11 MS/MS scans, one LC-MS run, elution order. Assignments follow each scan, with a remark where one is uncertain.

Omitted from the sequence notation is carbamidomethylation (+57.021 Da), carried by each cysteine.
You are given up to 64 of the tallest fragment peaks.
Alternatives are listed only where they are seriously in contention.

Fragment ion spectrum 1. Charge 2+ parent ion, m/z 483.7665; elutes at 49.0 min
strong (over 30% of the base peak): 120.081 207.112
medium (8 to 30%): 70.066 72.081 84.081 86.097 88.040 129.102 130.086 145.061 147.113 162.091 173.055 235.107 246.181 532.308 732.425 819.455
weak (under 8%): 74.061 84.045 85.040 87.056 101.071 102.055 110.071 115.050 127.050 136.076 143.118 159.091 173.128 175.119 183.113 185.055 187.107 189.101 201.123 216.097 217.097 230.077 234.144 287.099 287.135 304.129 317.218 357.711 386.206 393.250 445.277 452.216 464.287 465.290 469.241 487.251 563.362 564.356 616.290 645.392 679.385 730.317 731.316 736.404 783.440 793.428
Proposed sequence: FSSLSQAVK (firm)
Precursor mass error: +0.3 ppm
Organism: Mus musculus
Fragment assignments: 147.113 (y1); 246.181 (y2); 317.218 (y3); 445.277 (y4); 532.308 (y5); 645.392 (y6); 732.425 (y7); 819.455 (y8); 235.107 (b2); 129.102 (y1-H2O); 130.086 (y1-NH3); 357.711 (y7-H2O²⁺); 217.097 (b2-H2O); 304.129 (b3-H2O); 207.112 (a2); 173.128 (int(SL-CO)); 183.113 (int(SL-H2O)); 201.123 (int(SL)); 216.097 (int(SQ)); 287.135 (int(SQA)); 386.206 (int(SQAV)); 72.081 (V immonium); 84.045 (Q-NH3 immonium); 84.081 (K-NH3 immonium); 86.097 (L/I immonium); 101.071 (Q immonium); 120.081 (F immonium)

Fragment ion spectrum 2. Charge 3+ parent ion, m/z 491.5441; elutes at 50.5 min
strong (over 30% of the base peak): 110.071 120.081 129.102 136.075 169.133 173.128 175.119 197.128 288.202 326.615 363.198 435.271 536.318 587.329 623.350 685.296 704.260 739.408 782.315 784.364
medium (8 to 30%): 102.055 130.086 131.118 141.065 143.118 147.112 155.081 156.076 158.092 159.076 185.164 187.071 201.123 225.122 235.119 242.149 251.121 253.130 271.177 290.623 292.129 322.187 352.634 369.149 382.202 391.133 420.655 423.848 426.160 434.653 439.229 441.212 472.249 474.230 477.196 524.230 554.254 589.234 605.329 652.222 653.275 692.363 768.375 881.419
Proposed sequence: ADQLADESLESTR with a calcium ion in place of two protons (+37.947 Da) (unlocalised) (tentative)
Fragment assignments: 175.119 (y1); 363.198 (y3); 605.329 (y5); 692.363 (y6); 187.071 (b2); 652.222 (b6); 158.092 (y1-NH3); 474.230 (y4-H2O); 159.076 (a2); 102.055 (E immonium)

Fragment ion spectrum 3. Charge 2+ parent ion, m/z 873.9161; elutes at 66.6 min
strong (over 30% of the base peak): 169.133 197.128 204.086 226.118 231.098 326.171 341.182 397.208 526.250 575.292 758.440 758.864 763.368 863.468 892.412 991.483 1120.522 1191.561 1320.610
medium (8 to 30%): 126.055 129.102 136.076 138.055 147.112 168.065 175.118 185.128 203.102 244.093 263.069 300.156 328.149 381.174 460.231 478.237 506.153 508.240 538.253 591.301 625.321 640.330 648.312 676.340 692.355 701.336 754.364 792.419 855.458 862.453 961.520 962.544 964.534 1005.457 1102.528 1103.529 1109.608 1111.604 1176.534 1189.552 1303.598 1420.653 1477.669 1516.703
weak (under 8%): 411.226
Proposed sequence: TEPVEAEVESTPHPQP (firm)
Precursor mass error: +3.9 ppm
Organism: Mus musculus
Fragment assignments: 341.182 (y3); 478.237 (y4); 575.292 (y5); 676.340 (y6); 763.368 (y7); 892.412 (y8); 991.483 (y9); 1120.522 (y10); 1191.561 (y11); 1320.610 (y12); 758.864 (y14²⁺); 231.098 (b2); 328.149 (b3); 226.118 (y2-H2O); 460.231 (y4-H2O); 701.336 (y13-H2O²⁺); 538.253 (b5-H2O); 203.102 (a2); 300.156 (a3); 169.133 (int(PV-CO)); 197.128 (int(PV)); 326.171 (int(EPV)); 397.208 (int(PVEA)); 526.250 (int(PVEAE)); 625.321 (int(PVEAEV))

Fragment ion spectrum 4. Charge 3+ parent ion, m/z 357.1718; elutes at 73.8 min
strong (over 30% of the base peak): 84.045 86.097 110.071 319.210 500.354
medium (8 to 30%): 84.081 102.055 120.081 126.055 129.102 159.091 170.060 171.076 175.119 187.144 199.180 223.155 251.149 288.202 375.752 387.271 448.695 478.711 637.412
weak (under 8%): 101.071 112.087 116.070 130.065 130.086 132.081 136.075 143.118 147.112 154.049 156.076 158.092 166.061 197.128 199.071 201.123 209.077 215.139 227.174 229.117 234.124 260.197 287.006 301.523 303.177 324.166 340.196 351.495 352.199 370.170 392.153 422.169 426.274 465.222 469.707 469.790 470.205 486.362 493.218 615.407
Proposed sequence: not identified

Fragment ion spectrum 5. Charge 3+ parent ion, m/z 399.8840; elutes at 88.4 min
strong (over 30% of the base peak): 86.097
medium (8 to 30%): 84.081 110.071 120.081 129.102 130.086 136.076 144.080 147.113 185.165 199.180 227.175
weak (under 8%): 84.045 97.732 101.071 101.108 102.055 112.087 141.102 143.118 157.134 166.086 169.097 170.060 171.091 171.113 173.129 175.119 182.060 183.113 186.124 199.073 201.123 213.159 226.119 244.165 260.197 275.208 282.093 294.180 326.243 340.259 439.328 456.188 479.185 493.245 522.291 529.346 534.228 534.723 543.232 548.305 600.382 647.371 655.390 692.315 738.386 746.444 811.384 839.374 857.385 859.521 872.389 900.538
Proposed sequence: LVIEAVCIMK plus a sodium ion in place of a proton (+21.982 Da), site not determined (good)
Organism: Mus musculus
Fragment assignments: 147.113 (y1); 872.389 (y7); 493.245 (y8²⁺); 213.159 (b2); 326.243 (b3); 548.305 (b5); 647.371 (b6); 129.102 (y1-H2O); 130.086 (y1-NH3); 185.165 (a2); 143.118 (int(AV-CO)); 171.113 (int(AV)); 84.081 (K-NH3 immonium); 86.097 (L/I immonium); 101.108 (K immonium)

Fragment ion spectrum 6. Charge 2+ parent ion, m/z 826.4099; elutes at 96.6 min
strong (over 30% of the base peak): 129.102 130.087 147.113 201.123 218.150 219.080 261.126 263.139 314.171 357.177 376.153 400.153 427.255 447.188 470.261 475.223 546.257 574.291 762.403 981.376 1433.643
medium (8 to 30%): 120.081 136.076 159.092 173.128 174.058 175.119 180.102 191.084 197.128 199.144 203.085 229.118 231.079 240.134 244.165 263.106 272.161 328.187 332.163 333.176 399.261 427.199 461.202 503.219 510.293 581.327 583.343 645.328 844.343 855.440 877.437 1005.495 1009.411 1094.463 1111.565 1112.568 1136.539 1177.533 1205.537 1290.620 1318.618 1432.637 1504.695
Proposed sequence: TVAMLMQSTVESAQR (good)
Precursor mass error: -1.0 ppm
Organism: Mus musculus
Fragment assignments: 175.119 (y1); 877.437 (y8); 1005.495 (y9); 1136.539 (y10); 201.123 (b2); 272.161 (b3); 173.128 (a2); 244.165 (a3)

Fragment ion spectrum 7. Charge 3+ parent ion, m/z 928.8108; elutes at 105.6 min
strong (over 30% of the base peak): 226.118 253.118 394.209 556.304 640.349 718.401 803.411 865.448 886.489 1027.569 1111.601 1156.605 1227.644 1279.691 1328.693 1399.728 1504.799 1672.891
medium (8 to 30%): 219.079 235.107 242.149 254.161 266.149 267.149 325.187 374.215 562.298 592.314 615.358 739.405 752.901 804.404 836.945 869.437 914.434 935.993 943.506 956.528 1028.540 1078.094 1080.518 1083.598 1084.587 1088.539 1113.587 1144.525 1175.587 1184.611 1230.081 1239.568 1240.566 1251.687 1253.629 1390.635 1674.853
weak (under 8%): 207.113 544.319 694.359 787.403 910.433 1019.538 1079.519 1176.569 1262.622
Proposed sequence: RPPPAQAPAPQPAPQPAPTPSVGSSFFS (good)
Precursor mass error: +2.7 ppm
Organism: Mus musculus
Fragment assignments: 253.118 (y2); 914.434 (y9); 254.161 (b2); 718.401 (b7); 886.489 (b9); 1111.601 (b11); 556.304 (b11²⁺); 1279.691 (b13); 640.349 (b13²⁺); 1504.799 (b15); 752.901 (b15²⁺); 1672.891 (b17); 836.945 (b17²⁺); 935.993 (b19²⁺); 235.107 (y2-H2O); 1019.538 (b21-NH3²⁺); 1184.611 (b25-NH3²⁺); 226.118 (int(PQ)); 266.149 (int(PPA)); 394.209 (int(PPAQ)); 562.298 (int(PPPAQA))

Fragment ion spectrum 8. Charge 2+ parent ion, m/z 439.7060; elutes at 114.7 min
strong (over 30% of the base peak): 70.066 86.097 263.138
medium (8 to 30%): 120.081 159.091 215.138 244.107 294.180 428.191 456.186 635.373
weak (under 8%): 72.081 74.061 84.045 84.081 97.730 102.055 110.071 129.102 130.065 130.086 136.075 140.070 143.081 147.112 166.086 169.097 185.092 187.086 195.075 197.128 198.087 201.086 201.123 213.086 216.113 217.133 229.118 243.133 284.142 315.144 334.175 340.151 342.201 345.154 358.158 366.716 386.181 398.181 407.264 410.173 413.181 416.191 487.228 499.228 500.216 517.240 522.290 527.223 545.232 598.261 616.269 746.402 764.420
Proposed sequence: no reliable match

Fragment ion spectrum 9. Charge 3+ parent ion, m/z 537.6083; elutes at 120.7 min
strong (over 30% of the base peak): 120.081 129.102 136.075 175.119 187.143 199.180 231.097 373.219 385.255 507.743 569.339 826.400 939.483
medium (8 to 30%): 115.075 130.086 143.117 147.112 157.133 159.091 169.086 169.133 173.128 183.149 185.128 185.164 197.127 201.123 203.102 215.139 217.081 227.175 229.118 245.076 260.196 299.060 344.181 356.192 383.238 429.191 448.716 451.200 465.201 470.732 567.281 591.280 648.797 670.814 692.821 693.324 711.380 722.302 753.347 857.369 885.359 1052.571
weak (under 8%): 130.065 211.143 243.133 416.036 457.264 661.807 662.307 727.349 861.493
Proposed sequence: LLDAVDTYIPVPTR with a calcium ion in place of two protons (+37.947 Da); the site is not settled (tentative)
Fragment assignments: 175.119 (y1); 373.219 (y3); 569.339 (y5); 692.821 (y12²⁺); 227.175 (b2); 356.192 (y3-NH3); 199.180 (a2); 136.075 (Y immonium); 693.324 (y12²⁺ isotope)

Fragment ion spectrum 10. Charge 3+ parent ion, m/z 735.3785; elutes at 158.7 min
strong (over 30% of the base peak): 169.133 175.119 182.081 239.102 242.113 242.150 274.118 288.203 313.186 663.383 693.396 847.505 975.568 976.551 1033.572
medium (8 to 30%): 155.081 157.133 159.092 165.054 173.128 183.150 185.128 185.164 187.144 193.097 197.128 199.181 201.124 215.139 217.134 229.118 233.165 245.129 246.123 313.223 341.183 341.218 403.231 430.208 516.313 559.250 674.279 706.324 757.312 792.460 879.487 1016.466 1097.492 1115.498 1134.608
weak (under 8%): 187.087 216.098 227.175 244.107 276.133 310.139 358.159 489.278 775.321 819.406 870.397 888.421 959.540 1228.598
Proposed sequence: SWVFQGYSLTGPSVYELIR as its M+2 isotope (fair) or SWVFQ(+0.98)GYSLTGPSVYELIR as its M+1 isotope (speculative)
Either deamidation, or the instrument picked a heavier isotope.
Organism: Mus musculus
Fragment assignments for the leading candidate: 175.119 (y1); 288.203 (y2); 693.396 (y5); 792.460 (y6); 879.487 (y7); 976.551 (y8); 1033.572 (y9); 1134.608 (y10); 274.118 (b2); 246.123 (a2); 242.113 (int(GPS)); 341.183 (int(GPSV)); 159.092 (W immonium)

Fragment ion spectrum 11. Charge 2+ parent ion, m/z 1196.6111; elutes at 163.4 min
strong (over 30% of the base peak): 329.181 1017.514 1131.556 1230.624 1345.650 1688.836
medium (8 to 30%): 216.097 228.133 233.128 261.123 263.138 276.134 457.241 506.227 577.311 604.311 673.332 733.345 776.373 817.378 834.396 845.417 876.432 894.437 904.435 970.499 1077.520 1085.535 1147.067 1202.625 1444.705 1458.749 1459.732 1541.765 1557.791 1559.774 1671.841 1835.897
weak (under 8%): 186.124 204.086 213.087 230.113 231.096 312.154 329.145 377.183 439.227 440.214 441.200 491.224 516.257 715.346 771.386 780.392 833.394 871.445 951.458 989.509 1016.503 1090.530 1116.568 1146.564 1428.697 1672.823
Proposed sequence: M(+15.99)TQGNLSGERLTRAVVVCGEAK (speculative)
Fragment assignments: 329.181 (y3-H2O)

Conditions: The sample was taken from Mus musculus. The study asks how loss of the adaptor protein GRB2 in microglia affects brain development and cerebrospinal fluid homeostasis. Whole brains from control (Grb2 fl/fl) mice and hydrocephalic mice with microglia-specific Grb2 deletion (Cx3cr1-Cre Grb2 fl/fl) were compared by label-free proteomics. Sample conditions: material: whole brain; genotype: wild type (Grb2 fl/fl control). The digestion used trypsin. MS instrument: Q Exactive Plus | fragmentation: HCD.